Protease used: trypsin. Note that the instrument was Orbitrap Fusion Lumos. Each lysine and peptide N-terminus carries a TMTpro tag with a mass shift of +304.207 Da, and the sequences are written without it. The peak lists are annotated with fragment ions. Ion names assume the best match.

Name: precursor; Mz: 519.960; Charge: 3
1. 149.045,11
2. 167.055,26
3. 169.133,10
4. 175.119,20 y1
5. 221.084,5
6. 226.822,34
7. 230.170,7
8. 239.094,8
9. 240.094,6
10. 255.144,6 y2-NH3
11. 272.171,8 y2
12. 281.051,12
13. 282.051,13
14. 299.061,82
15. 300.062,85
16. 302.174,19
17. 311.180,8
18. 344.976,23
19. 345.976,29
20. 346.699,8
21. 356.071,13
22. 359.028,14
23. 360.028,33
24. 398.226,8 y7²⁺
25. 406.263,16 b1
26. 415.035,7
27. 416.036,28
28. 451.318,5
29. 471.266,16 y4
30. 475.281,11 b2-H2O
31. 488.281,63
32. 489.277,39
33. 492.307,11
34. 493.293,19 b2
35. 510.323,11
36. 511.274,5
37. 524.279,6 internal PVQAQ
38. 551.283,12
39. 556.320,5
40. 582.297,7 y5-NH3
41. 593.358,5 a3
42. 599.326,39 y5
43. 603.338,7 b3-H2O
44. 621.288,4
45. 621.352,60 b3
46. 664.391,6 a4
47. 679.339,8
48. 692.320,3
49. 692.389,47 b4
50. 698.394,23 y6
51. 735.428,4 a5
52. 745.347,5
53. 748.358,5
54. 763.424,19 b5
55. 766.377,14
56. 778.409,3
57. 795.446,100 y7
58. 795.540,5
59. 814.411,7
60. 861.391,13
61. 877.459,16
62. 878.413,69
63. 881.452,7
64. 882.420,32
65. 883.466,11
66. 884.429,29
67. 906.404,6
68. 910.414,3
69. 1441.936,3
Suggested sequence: TSQAAPVQAQPR 0.99
Modifications: only the fixed ones; Formula: C60[13C]7H113N19[15N]2O21; Monoisotopic mass: 1556.8595 Da; Explained intensity: 33%; Bonds covered: 10 of 11; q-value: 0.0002; Neutral mass: 1556.858 Da; Stretches of unproven order: A9-Q10